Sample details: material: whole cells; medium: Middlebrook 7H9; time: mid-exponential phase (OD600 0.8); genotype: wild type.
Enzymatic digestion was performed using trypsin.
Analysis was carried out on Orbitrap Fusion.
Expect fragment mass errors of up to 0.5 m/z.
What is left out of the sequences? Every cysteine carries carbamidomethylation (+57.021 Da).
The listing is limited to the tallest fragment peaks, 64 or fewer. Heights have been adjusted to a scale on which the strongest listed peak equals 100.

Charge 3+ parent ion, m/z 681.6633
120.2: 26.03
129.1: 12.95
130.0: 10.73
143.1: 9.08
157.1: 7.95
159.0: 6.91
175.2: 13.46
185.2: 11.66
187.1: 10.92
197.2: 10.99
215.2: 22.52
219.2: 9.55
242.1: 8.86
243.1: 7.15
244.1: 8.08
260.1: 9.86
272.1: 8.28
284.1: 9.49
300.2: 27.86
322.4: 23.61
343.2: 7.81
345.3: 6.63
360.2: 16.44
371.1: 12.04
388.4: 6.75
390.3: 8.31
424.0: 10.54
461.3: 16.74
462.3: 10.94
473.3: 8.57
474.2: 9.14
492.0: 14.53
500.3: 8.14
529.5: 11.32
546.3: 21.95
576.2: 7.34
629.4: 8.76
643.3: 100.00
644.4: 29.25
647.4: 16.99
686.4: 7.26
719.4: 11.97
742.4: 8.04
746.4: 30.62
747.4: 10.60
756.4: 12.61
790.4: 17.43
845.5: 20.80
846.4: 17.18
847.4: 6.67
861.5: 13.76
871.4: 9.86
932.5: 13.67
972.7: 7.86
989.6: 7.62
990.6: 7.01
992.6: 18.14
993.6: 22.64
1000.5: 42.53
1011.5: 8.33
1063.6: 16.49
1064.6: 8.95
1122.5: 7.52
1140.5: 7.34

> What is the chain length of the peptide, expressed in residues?
Its length is 17 residues.

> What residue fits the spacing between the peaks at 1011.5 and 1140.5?
The step is 129.0; glutamate (E) has residue mass 129.0 and matches it.

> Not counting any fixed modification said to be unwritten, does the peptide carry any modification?
Yes. To report: oxidation on M9.

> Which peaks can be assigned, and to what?
175.2: y1
360.2: y3
546.3: y4
643.3: y5
322.4: y5^2
756.4: y6
1011.5: b9
1140.5: b10
157.1: y1-H2O
272.1: y2-NH3
343.2: y3-NH3
647.4: b6-H2O
1122.5: b10-H2O
215.2: a2
120.2: imm F
159.0: imm W

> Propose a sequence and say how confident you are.
ELDGIHQAM(+15.99)EFLPWANR 0.99

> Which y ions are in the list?
y1, y3, y4, y5 and y6.

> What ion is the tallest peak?
You are looking at y5 at m/z 643.3, which corresponds to the last 5 residues (PWANR), charge 1+.

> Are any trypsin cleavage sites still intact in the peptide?
No.